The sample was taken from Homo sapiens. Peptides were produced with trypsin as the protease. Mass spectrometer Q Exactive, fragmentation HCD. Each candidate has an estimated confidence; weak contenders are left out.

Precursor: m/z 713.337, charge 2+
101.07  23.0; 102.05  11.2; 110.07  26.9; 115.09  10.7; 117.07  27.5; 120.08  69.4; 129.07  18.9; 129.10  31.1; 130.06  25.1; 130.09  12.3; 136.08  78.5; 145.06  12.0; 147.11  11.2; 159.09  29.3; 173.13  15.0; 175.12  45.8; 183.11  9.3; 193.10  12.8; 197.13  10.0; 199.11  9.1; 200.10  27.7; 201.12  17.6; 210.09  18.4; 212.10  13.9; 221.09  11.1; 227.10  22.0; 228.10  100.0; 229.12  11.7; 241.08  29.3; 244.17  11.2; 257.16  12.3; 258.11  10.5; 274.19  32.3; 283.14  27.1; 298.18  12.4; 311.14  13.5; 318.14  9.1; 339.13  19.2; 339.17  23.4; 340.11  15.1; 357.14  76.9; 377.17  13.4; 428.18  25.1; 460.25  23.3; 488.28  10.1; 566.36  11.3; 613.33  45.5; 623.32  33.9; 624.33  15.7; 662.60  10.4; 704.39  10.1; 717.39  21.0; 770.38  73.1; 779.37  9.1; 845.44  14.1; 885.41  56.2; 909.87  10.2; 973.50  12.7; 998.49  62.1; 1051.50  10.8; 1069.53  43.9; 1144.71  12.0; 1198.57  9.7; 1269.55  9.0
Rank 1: [+27.9949]-AQEALDFYGEVR (0.85); alternatively something else (0.15)
Mods: formylation on the N-terminus
Elemental formula: C63H92N16O22
Matched intensity: 62%
Backbone bonds with an ion: 9 of 11
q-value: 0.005
Protein: Phosphatidylinositol 3,4,5-trisphosphate 3-phosphatase and dual-specificity protein phosphatase PTEN (PTEN, P60484)
Precursor neutral mass: 1424.659 Da
Peak annotations:
101.07  23.0 immonium Q; 102.05  11.2 immonium E; 110.07  26.9 ?; 115.09  10.7 ?; 117.07  27.5 ?; 120.08  69.4 immonium F; 129.07  18.9 ?; 129.10  31.1 ?; 130.06  25.1 ?; 130.09  12.3 ?; 136.08  78.5 immonium Y; 145.06  12.0 ?; 147.11  11.2 ?; 159.09  29.3 ?; 173.13  15.0 ?; 175.12  45.8 y1; 183.11  9.3 ?; 193.10  12.8 internal-YG-28; 197.13  10.0 ?; 199.11  9.1 ?; 200.10  27.7 a2; 201.12  17.6 internal-LD-28; 210.09  18.4 b2-18; 212.10  13.9 ?; 221.09  11.1 internal-YG; 227.10  22.0 ?; 228.10  100.0 b2; 229.12  11.7 internal-LD; 241.08  29.3 ?; 244.17  11.2 ?; 257.16  12.3 y2-17; 258.11  10.5 internal-QE; 274.19  32.3 y2; 283.14  27.1 internal-FY-28; 298.18  12.4 ?; 311.14  13.5 internal-FY; 318.14  9.1 ?; 339.13  19.2 b3-18; 339.17  23.4 ?; 340.11  15.1 b3-17; 357.14  76.9 b3; 377.17  13.4 ?; 428.18  25.1 b4; 460.25  23.3 y4; 488.28  10.1 ?; 566.36  11.3 ?; 613.33  45.5 ?; 623.32  33.9 y5; 624.33  15.7 ?; 662.60  10.4 ?; 704.39  10.1 ?; 717.39  21.0 ?; 770.38  73.1 y6; 779.37  9.1 ?; 845.44  14.1 ?; 885.41  56.2 y7; 909.87  10.2 ?; 973.50  12.7 ?; 998.49  62.1 y8; 1051.50  10.8 ?; 1069.53  43.9 y9; 1144.71  12.0 ?; 1198.57  9.7 y10; 1269.55  9.0 ?